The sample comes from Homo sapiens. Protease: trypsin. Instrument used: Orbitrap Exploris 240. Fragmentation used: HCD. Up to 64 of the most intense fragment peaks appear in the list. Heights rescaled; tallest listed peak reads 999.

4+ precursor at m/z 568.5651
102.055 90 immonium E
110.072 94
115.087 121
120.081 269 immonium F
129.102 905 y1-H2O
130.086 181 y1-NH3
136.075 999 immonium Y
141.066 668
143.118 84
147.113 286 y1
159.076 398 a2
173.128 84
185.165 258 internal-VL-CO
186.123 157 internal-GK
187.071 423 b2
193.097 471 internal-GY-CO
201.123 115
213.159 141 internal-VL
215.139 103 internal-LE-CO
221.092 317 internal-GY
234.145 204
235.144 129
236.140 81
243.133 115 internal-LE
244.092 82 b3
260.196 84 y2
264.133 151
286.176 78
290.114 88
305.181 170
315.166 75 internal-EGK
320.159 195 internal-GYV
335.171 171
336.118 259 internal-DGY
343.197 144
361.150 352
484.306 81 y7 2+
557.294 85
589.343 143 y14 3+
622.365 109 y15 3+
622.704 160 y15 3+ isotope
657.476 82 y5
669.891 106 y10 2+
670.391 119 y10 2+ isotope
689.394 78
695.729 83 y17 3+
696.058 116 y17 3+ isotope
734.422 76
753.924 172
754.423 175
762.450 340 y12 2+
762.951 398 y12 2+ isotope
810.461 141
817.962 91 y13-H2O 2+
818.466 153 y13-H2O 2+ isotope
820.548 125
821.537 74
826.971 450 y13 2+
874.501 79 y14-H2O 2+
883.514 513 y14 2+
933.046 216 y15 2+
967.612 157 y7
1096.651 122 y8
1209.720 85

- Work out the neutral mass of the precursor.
  (m/z − 1.00728) × 4 = 2270.231 Da.

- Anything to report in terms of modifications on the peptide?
  Negative.

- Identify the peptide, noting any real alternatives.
  ADGYVLEGKELEFYLRKIK (0.99)

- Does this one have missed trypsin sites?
  3; cleavage was missed after K9, R16 and K17.

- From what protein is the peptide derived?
  Small ribosomal subunit protein eS8 (RPS8, P62241), residues 185 to 203.

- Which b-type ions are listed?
  b2 and b3.